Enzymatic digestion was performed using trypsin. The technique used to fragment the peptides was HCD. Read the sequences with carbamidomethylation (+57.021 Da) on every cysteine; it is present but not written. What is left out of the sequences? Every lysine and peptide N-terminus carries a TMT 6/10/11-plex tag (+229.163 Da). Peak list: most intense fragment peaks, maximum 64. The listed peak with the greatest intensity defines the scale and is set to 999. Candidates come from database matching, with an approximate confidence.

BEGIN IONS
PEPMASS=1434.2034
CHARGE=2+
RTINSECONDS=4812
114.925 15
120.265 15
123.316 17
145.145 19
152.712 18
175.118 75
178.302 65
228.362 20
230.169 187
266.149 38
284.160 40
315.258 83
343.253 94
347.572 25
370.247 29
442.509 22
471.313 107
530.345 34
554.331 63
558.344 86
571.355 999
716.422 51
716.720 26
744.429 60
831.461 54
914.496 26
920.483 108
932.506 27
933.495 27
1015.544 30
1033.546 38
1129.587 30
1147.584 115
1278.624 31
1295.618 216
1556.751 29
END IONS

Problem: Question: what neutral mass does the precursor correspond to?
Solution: 2866.392 Da = 2 × (m/z − 1.00728).

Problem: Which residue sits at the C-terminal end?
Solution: Arginine (R).

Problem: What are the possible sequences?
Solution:
1) IQSWSTTNPNVDPYDAYDPSVLR (confidence 0.99)

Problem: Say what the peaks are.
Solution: 175.118 is y(1)+, 571.355 is y(5)+, 920.483 is y(8)+, 1295.618 is y(11)+, 343.253 is b(1)+, 471.313 is b(2)+, 558.344 is b(3)+, 744.429 is b(4)+, 831.461 is b(5)+, 932.506 is b(6)+, 1033.546 is b(7)+, 1147.584 is b(8)+, 370.247 is y(3)-NH3+, 554.331 is y(5)-NH3+, 914.496 is b(6)-H2O+, 1015.544 is b(7)-H2O+, 1129.587 is b(8)-H2O+, 315.258 is a(1)+, 530.345 is a(3)+, 266.149 is internal PSV-H2O, 284.160 is internal PSV, 230.169 is intact tag